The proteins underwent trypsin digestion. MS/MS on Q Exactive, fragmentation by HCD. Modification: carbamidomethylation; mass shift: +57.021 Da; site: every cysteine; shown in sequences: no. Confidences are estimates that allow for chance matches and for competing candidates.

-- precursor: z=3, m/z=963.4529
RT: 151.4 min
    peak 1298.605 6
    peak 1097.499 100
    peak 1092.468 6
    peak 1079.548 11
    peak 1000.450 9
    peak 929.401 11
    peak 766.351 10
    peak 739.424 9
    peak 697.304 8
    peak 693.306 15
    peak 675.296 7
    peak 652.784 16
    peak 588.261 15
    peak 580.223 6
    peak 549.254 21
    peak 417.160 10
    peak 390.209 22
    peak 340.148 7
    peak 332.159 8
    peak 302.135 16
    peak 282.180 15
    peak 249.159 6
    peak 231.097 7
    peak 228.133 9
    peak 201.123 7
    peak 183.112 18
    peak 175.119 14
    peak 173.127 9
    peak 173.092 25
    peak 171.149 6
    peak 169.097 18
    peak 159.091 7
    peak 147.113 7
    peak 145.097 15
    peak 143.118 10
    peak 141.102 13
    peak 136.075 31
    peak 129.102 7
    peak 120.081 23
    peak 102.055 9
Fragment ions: 175.119 -> y1, 390.209 -> y3, 766.351 -> y6, 929.401 -> y7, 1000.450 -> y8, 1097.499 -> y9, 549.254 -> y9++, 173.092 -> b2, 302.135 -> b3, 417.160 -> b4, 580.223 -> b5, 693.306 -> b6, 675.296 -> b6-H2O, 145.097 -> a2, 141.102 -> internal PA-CO, 169.097 -> internal PA, 173.127 -> internal VT-CO, 183.112 -> internal VT-H2O, 201.123 -> internal VT, 231.097 -> internal TE, 332.159 -> internal PAY, 102.055 -> imm E, 120.081 -> imm F, 136.075 -> imm Y
Rank 1: TAEDYLGENVTEAVVTVPAYFNDSQR [highly likely]
PTMs: none; Elemental formula: C126H190N32O46; Calculated mass: 2887.3512 Da; Error: -5.0 ppm; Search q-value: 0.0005; Neutral mass: 2887.337 Da; Order taken from the database: T1-A2, G7-V17, F21-D23, S24-Q25